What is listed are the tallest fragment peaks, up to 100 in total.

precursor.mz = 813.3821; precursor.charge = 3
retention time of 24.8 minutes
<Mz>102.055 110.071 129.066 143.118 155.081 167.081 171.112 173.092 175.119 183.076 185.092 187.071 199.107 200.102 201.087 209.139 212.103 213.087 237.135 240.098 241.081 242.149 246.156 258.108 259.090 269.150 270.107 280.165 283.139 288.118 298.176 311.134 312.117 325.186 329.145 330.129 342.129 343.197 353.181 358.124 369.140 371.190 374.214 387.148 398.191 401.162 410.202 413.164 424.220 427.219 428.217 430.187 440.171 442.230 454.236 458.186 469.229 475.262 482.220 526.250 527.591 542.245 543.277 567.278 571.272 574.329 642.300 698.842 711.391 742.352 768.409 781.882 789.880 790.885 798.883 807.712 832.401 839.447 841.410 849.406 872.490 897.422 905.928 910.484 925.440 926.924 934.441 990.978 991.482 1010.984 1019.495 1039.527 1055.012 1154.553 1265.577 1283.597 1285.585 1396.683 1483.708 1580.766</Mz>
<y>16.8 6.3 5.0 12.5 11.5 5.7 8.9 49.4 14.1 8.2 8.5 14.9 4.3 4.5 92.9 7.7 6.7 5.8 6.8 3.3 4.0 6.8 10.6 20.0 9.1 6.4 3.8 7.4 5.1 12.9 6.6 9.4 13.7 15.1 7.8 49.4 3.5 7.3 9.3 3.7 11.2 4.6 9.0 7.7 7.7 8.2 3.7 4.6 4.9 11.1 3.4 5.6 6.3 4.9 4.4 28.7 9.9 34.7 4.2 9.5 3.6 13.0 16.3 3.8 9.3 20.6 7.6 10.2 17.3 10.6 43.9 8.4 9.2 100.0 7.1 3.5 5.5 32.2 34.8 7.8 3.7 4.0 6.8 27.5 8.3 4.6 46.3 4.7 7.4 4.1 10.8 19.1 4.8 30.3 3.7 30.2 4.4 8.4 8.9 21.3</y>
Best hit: none found
Observed mass: 2437.124 Da

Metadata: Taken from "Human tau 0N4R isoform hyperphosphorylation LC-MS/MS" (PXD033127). Sample species: Homo sapiens. The sample: material: recombinant tau 0N4R protein; genotype: wild type tau; treatment: PKA then GSK-3beta phosphorylation. The proteins underwent trypsin digestion. Acquired on Q Exactive.